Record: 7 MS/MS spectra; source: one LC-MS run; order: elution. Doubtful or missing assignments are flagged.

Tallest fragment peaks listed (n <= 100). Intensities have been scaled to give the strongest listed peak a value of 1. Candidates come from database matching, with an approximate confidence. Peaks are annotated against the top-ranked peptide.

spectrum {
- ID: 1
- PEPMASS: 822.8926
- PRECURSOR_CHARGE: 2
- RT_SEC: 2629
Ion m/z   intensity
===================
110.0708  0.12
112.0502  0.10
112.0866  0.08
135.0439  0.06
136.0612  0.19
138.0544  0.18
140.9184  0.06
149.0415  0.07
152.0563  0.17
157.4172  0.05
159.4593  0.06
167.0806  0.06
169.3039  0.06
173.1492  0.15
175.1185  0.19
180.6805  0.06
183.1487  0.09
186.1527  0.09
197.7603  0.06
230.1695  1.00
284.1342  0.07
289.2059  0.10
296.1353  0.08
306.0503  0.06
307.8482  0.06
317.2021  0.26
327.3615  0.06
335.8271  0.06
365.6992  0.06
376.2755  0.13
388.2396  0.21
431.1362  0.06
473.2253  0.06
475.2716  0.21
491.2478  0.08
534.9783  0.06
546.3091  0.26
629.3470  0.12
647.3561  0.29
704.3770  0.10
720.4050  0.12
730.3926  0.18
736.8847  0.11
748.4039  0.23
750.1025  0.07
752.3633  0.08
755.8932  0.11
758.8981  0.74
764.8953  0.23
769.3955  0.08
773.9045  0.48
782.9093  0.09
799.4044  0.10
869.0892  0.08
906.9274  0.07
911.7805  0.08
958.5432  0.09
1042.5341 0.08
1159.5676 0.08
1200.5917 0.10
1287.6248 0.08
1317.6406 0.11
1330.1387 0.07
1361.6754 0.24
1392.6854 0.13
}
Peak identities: 175.1185 y1+ | 317.2021 b1+ | 730.3926 b5+ | 365.6992 y7-H2O++ | 289.2059 a1+ | 773.9045 parent-H3PO4++ | 112.0866 imm R-NH3 | 230.1695 intact tag
First choice: [+229.1629]-SINDAS[+79.9663]SVSTAQR (more likely than not, 70%)
Precursor neutral mass: 1643.771 Da

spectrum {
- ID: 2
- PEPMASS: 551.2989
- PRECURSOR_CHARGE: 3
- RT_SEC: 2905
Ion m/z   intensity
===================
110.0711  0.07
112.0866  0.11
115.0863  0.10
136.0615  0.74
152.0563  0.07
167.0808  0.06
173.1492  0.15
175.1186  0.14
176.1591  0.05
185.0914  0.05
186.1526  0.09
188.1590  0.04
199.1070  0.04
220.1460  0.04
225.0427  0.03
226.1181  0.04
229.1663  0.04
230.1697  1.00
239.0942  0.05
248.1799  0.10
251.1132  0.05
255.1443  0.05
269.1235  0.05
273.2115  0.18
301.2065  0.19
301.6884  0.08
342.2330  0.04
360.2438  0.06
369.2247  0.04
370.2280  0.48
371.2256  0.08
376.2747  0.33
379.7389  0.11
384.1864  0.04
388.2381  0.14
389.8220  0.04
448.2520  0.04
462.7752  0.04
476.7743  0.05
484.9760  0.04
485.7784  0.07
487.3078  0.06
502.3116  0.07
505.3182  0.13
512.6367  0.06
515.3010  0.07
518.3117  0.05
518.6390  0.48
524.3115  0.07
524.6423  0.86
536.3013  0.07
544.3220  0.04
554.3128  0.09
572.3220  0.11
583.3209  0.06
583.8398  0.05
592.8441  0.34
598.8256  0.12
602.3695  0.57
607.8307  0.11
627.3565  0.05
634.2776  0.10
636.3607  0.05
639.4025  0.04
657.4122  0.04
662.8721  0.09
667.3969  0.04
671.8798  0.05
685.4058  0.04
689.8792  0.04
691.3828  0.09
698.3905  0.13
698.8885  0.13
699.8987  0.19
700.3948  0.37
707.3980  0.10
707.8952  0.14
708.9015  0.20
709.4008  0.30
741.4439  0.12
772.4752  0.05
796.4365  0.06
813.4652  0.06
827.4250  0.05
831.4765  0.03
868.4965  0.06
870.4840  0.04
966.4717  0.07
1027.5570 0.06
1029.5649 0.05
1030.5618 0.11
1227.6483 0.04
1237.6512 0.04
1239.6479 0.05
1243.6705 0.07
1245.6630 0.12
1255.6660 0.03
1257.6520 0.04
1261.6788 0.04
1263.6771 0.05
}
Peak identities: 376.2747 y1+ | 505.3182 y2+ | 602.3695 y3+ | 301.6884 y3++ | 379.7389 y4++ | 544.3220 y7++ | 592.8441 y8++ | 301.2065 b1+ | 487.3078 y2-H2O+ | 741.4439 y4-NH3+ | 371.2256 y4-NH3++ | 870.4840 y5-NH3+ | 583.8398 y8-H2O++ | 627.3565 y9-H3PO4++ | 370.2280 b2-H3PO4+ | 554.3128 b4-H3PO4+ | 634.2776 b4-H2O+ | 667.3969 b5-H3PO4+ | 796.4365 b6-H3PO4+ | 476.7743 b7-H3PO4++ | 273.2115 a1+ | 518.6390 parent-H3PO4+++ | 583.3209 int PSLER | 112.0866 imm R-NH3 | 230.1697 intact tag
First choice: [+229.1629]-AS[+79.9663]PSLERPEK[+229.1629] (highly likely, 95%); else [+229.1629]-ASPS[+79.9663]LERPEK[+229.1629] (less likely, 5%)
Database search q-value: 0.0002
Source protein: KRR1 small subunit processome component homolog (KRR1, Q13601)
Species: Homo sapiens
Precursor neutral mass: 1650.875 Da

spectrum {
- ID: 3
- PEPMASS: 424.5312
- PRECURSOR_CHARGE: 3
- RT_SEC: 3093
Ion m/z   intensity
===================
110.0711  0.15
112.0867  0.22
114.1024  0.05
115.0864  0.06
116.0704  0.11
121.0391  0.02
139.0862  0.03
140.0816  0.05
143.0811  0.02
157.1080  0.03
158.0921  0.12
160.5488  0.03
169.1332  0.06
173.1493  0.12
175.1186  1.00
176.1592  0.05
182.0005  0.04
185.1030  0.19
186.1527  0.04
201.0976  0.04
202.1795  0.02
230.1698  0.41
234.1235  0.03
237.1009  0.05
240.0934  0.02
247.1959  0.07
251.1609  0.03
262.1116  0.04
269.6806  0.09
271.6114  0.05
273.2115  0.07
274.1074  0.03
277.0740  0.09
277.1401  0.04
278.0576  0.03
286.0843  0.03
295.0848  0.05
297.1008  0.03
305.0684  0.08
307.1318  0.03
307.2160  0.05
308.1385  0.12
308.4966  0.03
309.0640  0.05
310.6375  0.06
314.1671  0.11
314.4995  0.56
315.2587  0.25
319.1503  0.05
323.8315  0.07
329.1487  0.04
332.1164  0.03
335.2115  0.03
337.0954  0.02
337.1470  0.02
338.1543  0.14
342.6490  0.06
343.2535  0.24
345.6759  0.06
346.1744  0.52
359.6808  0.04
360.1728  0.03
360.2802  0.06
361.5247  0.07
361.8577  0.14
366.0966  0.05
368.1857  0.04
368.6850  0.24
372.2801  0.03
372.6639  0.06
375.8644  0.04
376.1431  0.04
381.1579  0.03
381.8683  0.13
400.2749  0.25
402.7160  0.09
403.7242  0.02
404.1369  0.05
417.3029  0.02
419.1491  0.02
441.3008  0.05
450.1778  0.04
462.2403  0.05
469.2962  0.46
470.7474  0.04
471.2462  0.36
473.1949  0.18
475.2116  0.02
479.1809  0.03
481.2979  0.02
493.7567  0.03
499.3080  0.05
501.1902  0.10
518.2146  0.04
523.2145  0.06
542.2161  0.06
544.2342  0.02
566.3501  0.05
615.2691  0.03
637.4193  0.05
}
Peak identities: nothing assigned
First choice: unknown
Precursor neutral mass: 1270.572 Da

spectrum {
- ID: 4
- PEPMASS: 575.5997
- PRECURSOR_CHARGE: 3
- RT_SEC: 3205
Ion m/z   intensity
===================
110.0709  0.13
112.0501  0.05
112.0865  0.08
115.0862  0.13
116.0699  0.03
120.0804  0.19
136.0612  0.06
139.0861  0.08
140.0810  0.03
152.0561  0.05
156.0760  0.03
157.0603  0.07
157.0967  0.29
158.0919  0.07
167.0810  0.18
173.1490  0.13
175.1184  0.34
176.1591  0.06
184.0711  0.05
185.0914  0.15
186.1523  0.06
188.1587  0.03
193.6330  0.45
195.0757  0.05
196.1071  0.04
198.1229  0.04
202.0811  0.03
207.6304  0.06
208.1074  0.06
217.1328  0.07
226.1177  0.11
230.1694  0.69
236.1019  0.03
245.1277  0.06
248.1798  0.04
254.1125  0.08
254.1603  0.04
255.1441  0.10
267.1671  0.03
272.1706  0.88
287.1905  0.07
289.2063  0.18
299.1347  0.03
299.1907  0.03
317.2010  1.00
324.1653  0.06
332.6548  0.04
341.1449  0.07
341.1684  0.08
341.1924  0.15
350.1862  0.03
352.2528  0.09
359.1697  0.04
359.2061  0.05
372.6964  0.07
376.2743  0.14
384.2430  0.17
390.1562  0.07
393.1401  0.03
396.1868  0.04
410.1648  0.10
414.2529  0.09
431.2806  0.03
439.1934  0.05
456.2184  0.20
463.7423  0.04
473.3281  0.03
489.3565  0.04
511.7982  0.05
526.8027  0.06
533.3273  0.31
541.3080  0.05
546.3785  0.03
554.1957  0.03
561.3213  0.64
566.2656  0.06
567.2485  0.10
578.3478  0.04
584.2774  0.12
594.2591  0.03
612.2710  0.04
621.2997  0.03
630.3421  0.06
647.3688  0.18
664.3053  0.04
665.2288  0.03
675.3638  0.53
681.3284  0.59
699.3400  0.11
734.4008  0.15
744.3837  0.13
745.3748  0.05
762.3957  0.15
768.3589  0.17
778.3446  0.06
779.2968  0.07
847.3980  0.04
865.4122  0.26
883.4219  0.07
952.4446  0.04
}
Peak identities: 175.1184 y1+ | 272.1706 y2+ | 554.1957 y4+ | 390.1562 y6++ | 317.2010 b1+ | 414.2529 b2+ | 561.3213 b3+ | 675.3638 b4+ | 762.3957 b5+ | 158.0919 y1-NH3+ | 254.1603 y2-H2O+ | 255.1441 y2-NH3+ | 341.1924 y3-H3PO4+ | 456.2184 y4-H3PO4+ | 584.2774 y5-H3PO4+ | 665.2288 y5-NH3+ | 681.3284 y6-H3PO4+ | 341.1684 y6-H3PO4++ | 768.3589 y7-H3PO4+ | 865.4122 y8-H3PO4+ | 952.4446 y9-H3PO4+ | 744.3837 b5-H2O+ | 745.3748 b5-NH3+ | 289.2063 a1+ | 533.3273 a3+ | 647.3688 a4+ | 734.4008 a5+ | 157.0967 int SP-CO | 167.0810 int SP-H2O | 184.0711 int NS-H2O | 185.0914 int SP | 198.1229 int PQ-CO | 202.0811 int NS | 217.1328 int PF-CO | 226.1177 int PQ | 245.1277 int PF | 299.1347 int NSP | 341.1449 int PQD | 359.1697 int PFN | 112.0865 imm R-NH3 | 120.0804 imm F | 230.1694 intact tag
First choice: [+229.1629]-SPFNSPSPQDS[+79.9663]PR (almost certain, 99%)
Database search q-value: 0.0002
Source protein: Nuclear factor 1 C-type (NFIC, P08651)
Species: Homo sapiens
Precursor neutral mass: 1723.777 Da

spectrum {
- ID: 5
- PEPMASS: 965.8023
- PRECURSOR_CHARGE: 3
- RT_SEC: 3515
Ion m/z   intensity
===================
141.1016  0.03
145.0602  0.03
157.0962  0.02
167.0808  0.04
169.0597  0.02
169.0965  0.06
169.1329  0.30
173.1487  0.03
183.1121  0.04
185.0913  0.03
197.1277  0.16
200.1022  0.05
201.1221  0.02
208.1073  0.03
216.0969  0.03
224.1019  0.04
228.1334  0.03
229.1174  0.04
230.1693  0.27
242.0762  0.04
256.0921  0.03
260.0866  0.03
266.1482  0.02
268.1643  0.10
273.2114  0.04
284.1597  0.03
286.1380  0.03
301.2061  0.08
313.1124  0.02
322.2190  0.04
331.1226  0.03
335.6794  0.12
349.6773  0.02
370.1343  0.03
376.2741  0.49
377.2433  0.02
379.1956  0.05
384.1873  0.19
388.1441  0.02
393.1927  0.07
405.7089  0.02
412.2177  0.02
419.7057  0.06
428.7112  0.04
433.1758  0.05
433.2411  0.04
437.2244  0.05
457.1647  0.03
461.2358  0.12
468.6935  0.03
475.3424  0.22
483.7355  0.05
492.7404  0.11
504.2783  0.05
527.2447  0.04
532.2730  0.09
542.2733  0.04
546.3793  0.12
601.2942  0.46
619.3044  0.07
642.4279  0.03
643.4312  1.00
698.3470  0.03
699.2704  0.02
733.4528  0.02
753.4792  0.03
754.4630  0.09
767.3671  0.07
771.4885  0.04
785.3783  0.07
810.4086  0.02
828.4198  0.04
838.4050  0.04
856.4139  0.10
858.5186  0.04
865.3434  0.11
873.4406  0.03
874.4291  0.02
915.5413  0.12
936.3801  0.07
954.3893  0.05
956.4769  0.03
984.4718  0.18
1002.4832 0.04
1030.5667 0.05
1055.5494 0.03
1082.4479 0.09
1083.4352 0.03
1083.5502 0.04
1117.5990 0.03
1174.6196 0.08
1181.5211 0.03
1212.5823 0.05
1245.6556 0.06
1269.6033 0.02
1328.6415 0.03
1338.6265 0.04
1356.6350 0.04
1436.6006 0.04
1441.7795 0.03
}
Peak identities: 376.2741 y1+ | 475.3424 y2+ | 546.3793 y3+ | 643.4312 y4+ | 322.2190 y4++ | 771.4885 y5+ | 858.5186 y6+ | 915.5413 y7+ | 1030.5667 y8+ | 1117.5990 y9+ | 1174.6196 y10+ | 1245.6556 y11+ | 1441.7795 y13+ | 301.2061 b1+ | 461.2358 b2+ | 532.2730 b3+ | 699.2704 b4+ | 954.3893 b7+ | 1082.4479 b8+ | 1181.5211 b9+ | 754.4630 y5-NH3+ | 601.2942 b4-H3PO4+ | 698.3470 b5-H3PO4+ | 785.3783 b6-H3PO4+ | 865.3434 b6-H2O+ | 856.4139 b7-H3PO4+ | 936.3801 b7-H2O+ | 984.4718 b8-H3PO4+ | 1083.5502 b9-H3PO4+ | 1212.5823 b10-H3PO4+ | 1269.6033 b11-H3PO4+ | 1356.6350 b12-H3PO4+ | 1436.6006 b12-H2O+ | 273.2114 a1+ | 433.2411 a2+ | 504.2783 a3+ | 141.1016 int PA-CO | 145.0602 int GS | 157.0962 int PS-CO | 167.0808 int PS-H2O | 169.0965 int PA | 169.1329 int PV-CO | 185.0913 int PS | 197.1277 int PV | 200.1022 int AQ | 201.1221 int VE-CO | 216.0969 int SQ | 228.1334 int QV | 229.1174 int VE | 242.0762 int GSD-H2O | 260.0866 int GSD | 266.1482 int SPV-H2O | 268.1643 int PVA | 284.1597 int SPV | 286.1380 int VEG | 331.1226 int AGSD | 384.1873 int PSAQ | 388.1441 int DGSQ | 412.2177 int PVAGS | 527.2447 int PVAGSD | 230.1693 intact tag
First choice: [+229.1629]-AC[+57.0215]AS[+79.9663]PSAQVEGSPVAGSDGSQPAVK[+229.1629] (almost certain, 99%)
Source protein: Leucine-rich repeat and WD repeat-containing protein 1 (LRWD1, Q9UFC0)
Species: Homo sapiens
Precursor neutral mass: 2894.385 Da

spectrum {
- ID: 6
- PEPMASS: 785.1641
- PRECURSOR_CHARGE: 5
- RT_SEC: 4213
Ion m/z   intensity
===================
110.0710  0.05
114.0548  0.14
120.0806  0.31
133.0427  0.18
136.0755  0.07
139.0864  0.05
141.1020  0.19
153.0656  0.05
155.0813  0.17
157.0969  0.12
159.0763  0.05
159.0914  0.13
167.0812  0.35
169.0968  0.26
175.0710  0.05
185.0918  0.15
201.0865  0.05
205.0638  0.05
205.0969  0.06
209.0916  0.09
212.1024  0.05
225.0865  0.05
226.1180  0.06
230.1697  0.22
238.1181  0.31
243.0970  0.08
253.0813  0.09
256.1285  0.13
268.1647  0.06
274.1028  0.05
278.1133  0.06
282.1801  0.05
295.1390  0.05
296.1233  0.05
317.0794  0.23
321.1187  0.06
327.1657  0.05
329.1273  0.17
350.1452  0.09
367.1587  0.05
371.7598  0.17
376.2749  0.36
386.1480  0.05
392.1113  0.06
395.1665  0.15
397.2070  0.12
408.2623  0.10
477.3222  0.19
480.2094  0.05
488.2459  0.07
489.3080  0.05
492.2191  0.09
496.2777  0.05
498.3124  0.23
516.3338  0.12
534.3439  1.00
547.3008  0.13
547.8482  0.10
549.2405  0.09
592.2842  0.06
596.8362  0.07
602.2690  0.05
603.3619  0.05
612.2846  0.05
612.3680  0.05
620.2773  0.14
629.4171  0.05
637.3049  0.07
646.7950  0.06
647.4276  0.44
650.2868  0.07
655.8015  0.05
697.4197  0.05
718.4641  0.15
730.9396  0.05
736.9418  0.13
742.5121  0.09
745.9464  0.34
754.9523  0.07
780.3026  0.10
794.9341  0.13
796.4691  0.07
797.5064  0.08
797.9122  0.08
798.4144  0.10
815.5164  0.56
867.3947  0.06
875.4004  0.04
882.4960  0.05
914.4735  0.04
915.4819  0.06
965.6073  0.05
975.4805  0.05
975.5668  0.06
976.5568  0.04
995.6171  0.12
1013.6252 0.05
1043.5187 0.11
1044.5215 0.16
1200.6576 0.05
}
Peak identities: 376.2749 y1+ | 477.3222 y2+ | 534.3439 y3+ | 647.4276 y4+ | 718.4641 y5+ | 815.5164 y6+ | 408.2623 y6++ | 1200.6576 y10+ | 114.0548 b1+ | 243.0970 b2+ | 516.3338 y3-H2O+ | 629.4171 y4-H2O+ | 797.5064 y6-H2O+ | 797.9122 y16-H3PO4++ | 225.0865 b2-H2O+ | 480.2094 b5-H2O+ | 646.7950 b13-NH3++ | 212.1024 int PGG | 226.1180 int APG | 238.1181 int PSA-H2O | 256.1285 int PSA | 282.1801 int PAL | 327.1657 int PSAA | 329.1273 int AC[+57.0215]P | 386.1480 int PGAC[+57.0215] | 110.0710 imm H | 120.0806 imm F | 133.0427 imm C(cam) | 230.1697 intact tag | 798.4144 y16-H3PO4++ 13C
First choice: [+42.0106]-AEPSAATQSHSISSSSFGAEPSAPGGGGS[+79.9663]PGAC[+57.0215]PALGTK[+229.1629] (about even, 40%); else [+42.0106]-AEPSAAT[+79.9663]QSHSISSSSFGAEPSAPGGGGSPGAC[+57.0215]PALGTK[+229.1629] (less likely, 10%); else [+42.0106]-AEPS[+79.9663]AATQSHSISSSSFGAEPSAPGGGGSPGAC[+57.0215]PALGTK[+229.1629] (less likely, 10%); else [+42.0106]-AEPSAATQS[+79.9663]HSISSSSFGAEPSAPGGGGSPGAC[+57.0215]PALGTK[+229.1629] (less likely, 5%)
Precursor neutral mass: 3920.784 Da

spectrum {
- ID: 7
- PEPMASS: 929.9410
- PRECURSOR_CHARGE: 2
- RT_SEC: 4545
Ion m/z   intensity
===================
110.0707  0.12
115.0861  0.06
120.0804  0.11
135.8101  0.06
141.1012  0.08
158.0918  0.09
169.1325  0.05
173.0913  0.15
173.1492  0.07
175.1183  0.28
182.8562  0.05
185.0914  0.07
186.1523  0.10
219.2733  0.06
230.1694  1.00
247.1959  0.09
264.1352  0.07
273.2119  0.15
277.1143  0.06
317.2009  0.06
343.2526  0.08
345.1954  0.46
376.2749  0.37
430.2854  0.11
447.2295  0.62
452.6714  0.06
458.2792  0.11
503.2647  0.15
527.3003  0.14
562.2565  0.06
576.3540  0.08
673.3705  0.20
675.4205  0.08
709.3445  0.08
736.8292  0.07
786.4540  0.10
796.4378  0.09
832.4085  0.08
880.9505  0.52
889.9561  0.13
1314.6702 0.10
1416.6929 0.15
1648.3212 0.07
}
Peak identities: 175.1183 y1+ | 447.2295 y4+ | 562.2565 y5+ | 345.1954 b1+ | 458.2792 b2+ | 158.0918 y1-NH3+ | 1416.6929 y14-H3PO4+ | 527.3003 b3-H3PO4+ | 1314.6702 b11-H3PO4+ | 317.2009 a1+ | 430.2854 a2+ | 880.9505 parent-H3PO4++ | 230.1694 intact tag
First choice: [+229.1629]-DIS[+79.9663]SSLNSLADSNAR (more likely than not, 65%); else [+229.1629]-DISS[+79.9663]SLNSLADSNAR (less likely, 15%); else [+229.1629]-DISSS[+79.9663]LNSLADSNAR (less likely, 5%)
Source protein: Metastasis-associated protein MTA2 (MTA2, O94776)
Species: Homo sapiens
Precursor neutral mass: 1857.867 Da

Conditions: Biological source: Homo sapiens. The sample was digested using trypsin. Recorded on Q Exactive.